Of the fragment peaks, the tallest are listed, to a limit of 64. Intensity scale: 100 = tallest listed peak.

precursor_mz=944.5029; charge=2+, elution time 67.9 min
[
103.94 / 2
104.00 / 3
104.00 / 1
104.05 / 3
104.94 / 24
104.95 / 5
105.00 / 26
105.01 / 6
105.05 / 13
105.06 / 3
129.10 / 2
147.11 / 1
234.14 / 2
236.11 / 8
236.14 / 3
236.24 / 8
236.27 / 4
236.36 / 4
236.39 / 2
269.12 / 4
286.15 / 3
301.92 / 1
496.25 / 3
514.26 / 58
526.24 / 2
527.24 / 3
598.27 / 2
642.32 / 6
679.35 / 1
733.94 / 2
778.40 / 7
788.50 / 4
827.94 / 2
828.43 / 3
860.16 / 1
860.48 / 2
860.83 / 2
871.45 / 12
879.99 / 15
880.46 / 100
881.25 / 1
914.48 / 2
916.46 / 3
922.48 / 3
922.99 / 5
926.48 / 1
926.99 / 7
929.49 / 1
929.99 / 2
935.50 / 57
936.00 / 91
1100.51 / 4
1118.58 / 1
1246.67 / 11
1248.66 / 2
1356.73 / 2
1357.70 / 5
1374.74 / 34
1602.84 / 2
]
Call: ERLDQPMTEIVSRVSK
Reliability: 99%
Runners-up: none in contention
Formula: C79H138N24O27S
Calculated monoisotopic mass: 1886.9884 Da
Matched intensity: 56%
Cleavages seen: 8 of 15
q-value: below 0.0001
Taxon: Mus musculus
Residues the ladder does not order: L3-D4, P6-E9, I10-R13
Fragment matches:
104.05 immonium M
129.10 y1-H2O
147.11 y1
234.14 y2
269.12 b2-NH3
286.15 b2
496.25 b4-H2O
514.26 b4
642.32 b5
679.35 y12-NH3^2+
778.40 b13^2+
788.50 y7
827.94 b14^2+
871.45 b15^2+
879.99 y15^2+
935.50 p-H2O^2+
936.00 p-NH3^2+
1100.51 b9
1246.67 y11
1356.73 y12-H2O
1357.70 y12-NH3
1374.74 y12
1602.84 y14

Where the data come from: Sample origin: Mus musculus. Sample details: strain: C57BL/10J; extract: SDS lysate, MED FASP LysC and trypsin digest. The protease used was trypsin. Note that the data were acquired on Q Exactive HF with HCD fragmentation.